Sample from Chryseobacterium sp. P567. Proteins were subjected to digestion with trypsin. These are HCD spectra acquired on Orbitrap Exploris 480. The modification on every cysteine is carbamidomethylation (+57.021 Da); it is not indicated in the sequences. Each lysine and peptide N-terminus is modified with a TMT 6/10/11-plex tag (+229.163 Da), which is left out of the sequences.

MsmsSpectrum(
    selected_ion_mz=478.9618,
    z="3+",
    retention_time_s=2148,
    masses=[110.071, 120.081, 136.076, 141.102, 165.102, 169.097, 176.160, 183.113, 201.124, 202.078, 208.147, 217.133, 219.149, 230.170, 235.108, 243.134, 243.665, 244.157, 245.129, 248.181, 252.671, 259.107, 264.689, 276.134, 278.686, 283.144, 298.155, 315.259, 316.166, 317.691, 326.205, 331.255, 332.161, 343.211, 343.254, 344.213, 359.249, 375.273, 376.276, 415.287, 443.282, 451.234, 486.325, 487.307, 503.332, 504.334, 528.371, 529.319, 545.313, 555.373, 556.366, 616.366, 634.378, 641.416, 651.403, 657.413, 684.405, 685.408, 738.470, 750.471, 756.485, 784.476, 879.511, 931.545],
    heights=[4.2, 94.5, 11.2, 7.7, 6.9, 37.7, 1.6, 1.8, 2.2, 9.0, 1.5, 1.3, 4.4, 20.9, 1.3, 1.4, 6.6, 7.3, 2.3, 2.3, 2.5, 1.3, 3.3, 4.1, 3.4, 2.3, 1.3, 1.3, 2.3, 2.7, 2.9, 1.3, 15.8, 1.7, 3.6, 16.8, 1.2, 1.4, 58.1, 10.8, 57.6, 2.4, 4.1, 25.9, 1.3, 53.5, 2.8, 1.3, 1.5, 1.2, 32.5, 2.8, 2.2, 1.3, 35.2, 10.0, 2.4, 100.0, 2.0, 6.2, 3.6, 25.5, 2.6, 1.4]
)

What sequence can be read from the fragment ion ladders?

For the precursor at m/z 478.9618 in charge state 3+, the neutral mass is 1433.864 Da.

For the y series, read from the C-terminus and start from water plus a proton (19.018):
y1 376.276: +357.258 = K(+229.16)
y2 504.334: +128.058 = Q
y3 651.403: +147.069 = F
y4 750.471: +99.068 = V
y5 879.511: +129.040 = E
Subtracting the last y ion from MH+: 555.36 = a gap (residues unknown)

Reading the b ions from the N-terminus, with a proton (1.007) as the start:
b1 344.213: +343.206 = N with the terminal +229.16
b2 443.282: +99.069 = V
b3 556.366: +113.084 = L/I
b4 685.408: +129.042 = E
b5 784.476: +99.068 = V
b6 931.545: +147.069 = F
Interval from the last b ion to the full peptide (MH+ less H2O): 485.32 = tentatively K(+229.16) + Q, order unknown

Peptide match NVIEVFQK; calc. mass 1433.865 Da. These steps cannot tell L from I.

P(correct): 99%
Matched peaks:
120.081	imm(F)
230.170	whole tag
243.134	int IE
244.157	y2-NH3++
252.671	y2++
276.134	int FQ
317.691	y3-NH3++
326.205	y3++
344.213	b1
359.249	y1-NH3
376.276	y1
415.287	a2
443.282	b2
486.325	y2-H2O
487.307	y2-NH3
504.334	y2
528.371	a3
556.366	b3
634.378	y3-NH3
651.403	y3
657.413	a4
685.408	b4
750.471	y4
756.485	a5
784.476	b5
879.511	y5
931.545	b6